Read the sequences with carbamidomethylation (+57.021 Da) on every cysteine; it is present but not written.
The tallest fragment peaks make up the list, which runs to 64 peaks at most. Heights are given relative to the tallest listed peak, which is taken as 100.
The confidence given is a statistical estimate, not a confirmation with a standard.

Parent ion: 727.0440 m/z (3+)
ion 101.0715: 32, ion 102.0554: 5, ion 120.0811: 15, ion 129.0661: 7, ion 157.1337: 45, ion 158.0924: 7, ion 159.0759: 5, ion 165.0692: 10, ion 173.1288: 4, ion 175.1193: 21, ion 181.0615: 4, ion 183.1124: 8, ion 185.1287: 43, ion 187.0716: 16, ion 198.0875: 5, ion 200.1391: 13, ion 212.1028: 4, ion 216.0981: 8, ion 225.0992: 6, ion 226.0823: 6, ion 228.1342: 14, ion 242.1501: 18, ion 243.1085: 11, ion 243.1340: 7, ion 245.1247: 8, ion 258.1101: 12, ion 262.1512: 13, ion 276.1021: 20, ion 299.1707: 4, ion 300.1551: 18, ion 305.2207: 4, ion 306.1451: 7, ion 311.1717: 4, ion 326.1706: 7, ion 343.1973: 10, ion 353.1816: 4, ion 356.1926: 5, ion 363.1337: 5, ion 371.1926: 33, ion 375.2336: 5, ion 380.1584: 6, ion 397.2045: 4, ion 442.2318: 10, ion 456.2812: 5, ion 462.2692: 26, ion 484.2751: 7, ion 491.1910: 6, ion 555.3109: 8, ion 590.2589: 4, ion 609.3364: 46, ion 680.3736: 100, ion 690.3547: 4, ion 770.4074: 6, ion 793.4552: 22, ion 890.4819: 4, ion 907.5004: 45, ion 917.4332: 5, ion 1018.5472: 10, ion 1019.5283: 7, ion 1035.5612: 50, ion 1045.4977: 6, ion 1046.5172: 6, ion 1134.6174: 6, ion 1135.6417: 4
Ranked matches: {"LAGELASQM[Oxidation]QVQNIAFSLSR": "99%"}
PTMs: oxidation on M9
Molecular formula: C93H155N27O31S
Share of listed intensity explained: 87%
Backbone bonds with an ion: 17 of 19
Species: Cupriavidus necator
Measured neutral mass: 2178.110 Da
Order not shown by the fragments: L1-A2, S7-Q8
Assigned peaks: 680.37 y6, 1035.56 y9, 609.34 y5, 157.13 a2, 907.50 y8, 185.13 b2, 371.19 b4, 101.07 Imm-Q, 462.27 y4, 793.46 y7, 175.12 y1, 276.10 internal-QM[Oxidation], 300.16 internal-GEL, 242.15 b3, 187.07 internal-GE, 120.08 Imm-F, 228.13 internal-QV, 262.15 y2, 200.14 internal-QV-CO, 258.11 internal-AGE, 243.11 internal-QN, 343.20 a4, 555.31 b6, 216.10 internal-SQ, 245.12 y2-NH3, 484.28 b5, 158.09 y1-NH3, 243.13 internal-EL, 306.15 internal-AFS, 129.07 internal-AG, 1045.50 b10, 1134.62 y10, 491.19 internal-SQM[Oxidation]Q, 770.41 b8, 456.28 a5, 159.08 internal-AS, 375.23 y3, 917.43 b9, 198.09 internal-SQ-H2O, 363.13 internal-SQM[Oxidation], 102.06 Imm-E, 356.19 internal-QVQ, 299.17 internal-NIA, 353.18 b4-H2O, 890.48 y8-NH3

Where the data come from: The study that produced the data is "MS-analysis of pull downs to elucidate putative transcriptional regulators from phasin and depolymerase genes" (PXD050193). In terms of species, the sample is from Cupriavidus necator H16. Sample details: strain: Re2058/pCB113 (derived from H16); material: promoter pull-down eluate from crude protein extract; medium: mineral salts medium with canola oil and urea; treatment: promoter DNA pull-down. Enzyme used for proteolysis: trypsin. Data acquired on Q Exactive HF. Fragment peaks have been charge-reduced to 1+ wherever their charge could be determined.